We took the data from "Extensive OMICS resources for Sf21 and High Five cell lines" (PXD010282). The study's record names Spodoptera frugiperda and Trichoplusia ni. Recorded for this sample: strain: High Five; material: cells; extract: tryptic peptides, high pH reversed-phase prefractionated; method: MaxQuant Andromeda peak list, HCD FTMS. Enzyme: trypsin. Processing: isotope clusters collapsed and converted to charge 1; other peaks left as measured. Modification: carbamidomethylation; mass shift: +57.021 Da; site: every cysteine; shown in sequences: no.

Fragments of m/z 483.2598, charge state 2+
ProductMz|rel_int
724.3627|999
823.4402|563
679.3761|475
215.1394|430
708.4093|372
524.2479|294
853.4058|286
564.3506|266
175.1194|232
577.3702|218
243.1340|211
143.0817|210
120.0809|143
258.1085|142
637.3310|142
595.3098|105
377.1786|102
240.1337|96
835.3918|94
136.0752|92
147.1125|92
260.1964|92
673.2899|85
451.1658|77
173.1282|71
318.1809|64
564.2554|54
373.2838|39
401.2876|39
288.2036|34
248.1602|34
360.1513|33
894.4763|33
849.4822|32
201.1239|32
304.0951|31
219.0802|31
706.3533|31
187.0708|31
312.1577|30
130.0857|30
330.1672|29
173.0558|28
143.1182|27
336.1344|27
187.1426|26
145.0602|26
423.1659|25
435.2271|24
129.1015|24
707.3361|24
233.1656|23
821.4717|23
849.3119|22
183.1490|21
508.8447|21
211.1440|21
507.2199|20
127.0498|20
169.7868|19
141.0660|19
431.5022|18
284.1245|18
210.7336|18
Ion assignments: 147.11 is y1 | 260.20 is y2 | 373.28 is y3 | 577.37 is y5 | 708.41 is y6 | 823.44 is y7 | 894.48 is y8 | 143.08 is b2 | 258.11 is b3 | 129.10 is y1-H2O | 130.09 is y1-NH3 | 304.10 is internal DMG | 318.18 is internal GFL | 451.17 is internal DMGF | 120.08 is immonium F
Sequence: AADMGFLLK (confidence 0.99)
Modifications: none
Elemental formula: C44H72N10O12S
Calculated monoisotopic mass: 964.5052 Da
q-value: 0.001
Protein: Codanin-1 (LOC113502263, A0A7E5WFS9)
Observed mass: 964.505 Da